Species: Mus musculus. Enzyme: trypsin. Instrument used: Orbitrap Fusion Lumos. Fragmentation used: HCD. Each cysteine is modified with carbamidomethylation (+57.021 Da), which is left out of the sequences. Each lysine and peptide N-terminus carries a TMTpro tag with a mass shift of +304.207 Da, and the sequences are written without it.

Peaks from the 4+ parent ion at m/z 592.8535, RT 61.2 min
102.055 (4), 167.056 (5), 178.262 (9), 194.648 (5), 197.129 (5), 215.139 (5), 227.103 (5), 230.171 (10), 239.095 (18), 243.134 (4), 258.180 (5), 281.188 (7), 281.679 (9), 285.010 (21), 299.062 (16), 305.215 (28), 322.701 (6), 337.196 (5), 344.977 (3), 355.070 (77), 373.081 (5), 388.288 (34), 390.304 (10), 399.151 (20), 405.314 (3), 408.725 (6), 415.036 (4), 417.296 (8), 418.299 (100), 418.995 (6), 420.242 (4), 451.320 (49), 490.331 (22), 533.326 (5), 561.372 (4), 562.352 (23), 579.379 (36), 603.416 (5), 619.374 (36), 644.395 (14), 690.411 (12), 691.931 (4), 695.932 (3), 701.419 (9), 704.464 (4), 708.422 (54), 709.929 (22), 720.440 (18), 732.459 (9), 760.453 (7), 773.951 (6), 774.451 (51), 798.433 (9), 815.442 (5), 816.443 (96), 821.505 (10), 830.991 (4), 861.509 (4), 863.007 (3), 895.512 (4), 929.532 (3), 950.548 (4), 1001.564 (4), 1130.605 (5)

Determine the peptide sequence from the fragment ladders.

With a charge of 4+, the precursor at m/z 592.8535 amounts to 2367.385 Da as a neutral molecule.

The y series goes from the C-terminus, and its starting value is water plus a proton (19.018):
y1 451.320: +432.302 = K(+304.21)
y2 579.379: +128.059 = Q
y3 708.422: +129.043 = E
y4 821.505: +113.083 = L/I
y5 950.548: +129.043 = E
How far from the last y ion to MH+? 1417.84 = a gap that this step does not resolve

In the b series, reading runs from the N-terminus and begins at a proton (1.007):
b1 418.299: +417.292 = L/I with the terminal +304.21
b3 644.395: +226.096 = maybe E + P; order not shown
b4 701.419: +57.024 = G
b5 816.443: +115.024 = D
b6 929.532: +113.089 = L/I

Across the two ladders, b 929.532 to the complement of y 950.548: 489.32 = maybe G + K(+304.21); order not shown

Together the steps give L<gap 226.096>GDL<gap 489.32>ELEQK, with each open stretch written as its mass. Leu and Ile weigh the same, so both are written L.

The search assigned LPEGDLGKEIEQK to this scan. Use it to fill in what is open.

Gap 226.096 -> PE (226.095)
Gap 489.32 -> GK[+304.2071] (489.324)
Its calculated mass is 2367.383 Da, and the precursor gives 2367.385.

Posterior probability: 0.99
Fragment ions: 102.055 (imm(E)), 215.139 (internal-EI-CO), 227.103 (internal-PE), 243.134 (internal-EI), 281.679 (y2-NH3++), 305.215 (whole tag), 390.304 (a1+), 399.151 (internal-PEGD), 418.299 (b1+), 451.320 (y1+), 490.331 (internal-GK), 561.372 (y2-H2O+), 562.352 (y2-NH3+), 579.379 (y2+), 603.416 (internal-LGK), 619.374 (internal-GKE), 644.395 (b3+), 690.411 (y3-H2O+), 691.931 (y6++), 701.419 (b4+), 708.422 (y3+), 709.929 (b8++), 720.440 (y7++), 732.459 (internal-LGKE), 774.451 (b9++), 798.433 (b5-H2O+), 816.443 (b5+), 821.505 (y4+), 830.991 (b10++), 863.007 (y10++), 895.512 (b11++), 929.532 (b6+), 950.548 (y5+)